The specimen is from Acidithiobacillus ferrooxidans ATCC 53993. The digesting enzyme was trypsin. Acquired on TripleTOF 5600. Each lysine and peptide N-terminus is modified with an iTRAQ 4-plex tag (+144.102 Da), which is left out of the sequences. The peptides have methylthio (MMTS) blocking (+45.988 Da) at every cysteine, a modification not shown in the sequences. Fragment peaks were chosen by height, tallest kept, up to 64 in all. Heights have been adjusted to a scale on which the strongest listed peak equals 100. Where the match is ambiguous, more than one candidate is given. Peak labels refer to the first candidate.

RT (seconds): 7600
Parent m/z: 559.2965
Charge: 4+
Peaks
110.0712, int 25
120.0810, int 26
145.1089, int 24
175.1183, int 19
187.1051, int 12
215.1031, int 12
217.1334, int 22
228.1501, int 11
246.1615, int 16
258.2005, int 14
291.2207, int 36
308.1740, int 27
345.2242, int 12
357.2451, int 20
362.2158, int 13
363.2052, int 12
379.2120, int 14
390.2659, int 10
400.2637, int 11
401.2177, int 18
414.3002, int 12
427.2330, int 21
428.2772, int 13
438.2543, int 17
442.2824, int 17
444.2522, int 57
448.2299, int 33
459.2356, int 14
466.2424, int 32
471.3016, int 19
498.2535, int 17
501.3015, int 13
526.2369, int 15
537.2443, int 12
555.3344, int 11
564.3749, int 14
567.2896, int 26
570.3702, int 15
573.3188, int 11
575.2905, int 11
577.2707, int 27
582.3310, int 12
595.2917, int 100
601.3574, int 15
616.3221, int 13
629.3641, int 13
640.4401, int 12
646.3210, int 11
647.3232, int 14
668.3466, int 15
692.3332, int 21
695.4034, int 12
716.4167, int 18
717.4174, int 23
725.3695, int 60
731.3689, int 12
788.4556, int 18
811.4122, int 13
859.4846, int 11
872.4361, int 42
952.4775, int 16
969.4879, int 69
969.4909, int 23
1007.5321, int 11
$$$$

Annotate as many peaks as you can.
175.1183 y1 +R
444.2522 y4 +PAT
668.3466 y6 +SH
725.3695 y7 +G
872.4361 y8 +F
969.4909 y9 +P
308.1740 b1 +Y
379.2120 b2 +A
466.2424 b3 +S
595.2917 b4 +E
692.3332 b5 +P
427.2330 y4-NH3
952.4775 y9-NH3
582.3310 y11-H2O++
811.4122 y15-H2O++
448.2299 b3-H2O
577.2707 b4-H2O
438.2543 a3
567.2896 a4
215.1031 internal VD
110.0712 immonium H
120.0810 immonium F
145.1089 tag ion

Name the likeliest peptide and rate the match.
#1 YASEPFVDVLPFGSHPATR: 99%

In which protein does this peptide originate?
N-acetyl-gamma-glutamyl-phosphate reductase (argC, B5EQH6), residues 266 to 284.

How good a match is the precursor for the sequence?
Theoretical m/z = 559.2895, thus error = +12.5 ppm.

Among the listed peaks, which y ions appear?
y1, y4, y6, y7, y8 and y9.

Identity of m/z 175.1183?
That's y1 at m/z 175.1183, in other words the last residue (R), charge 1+.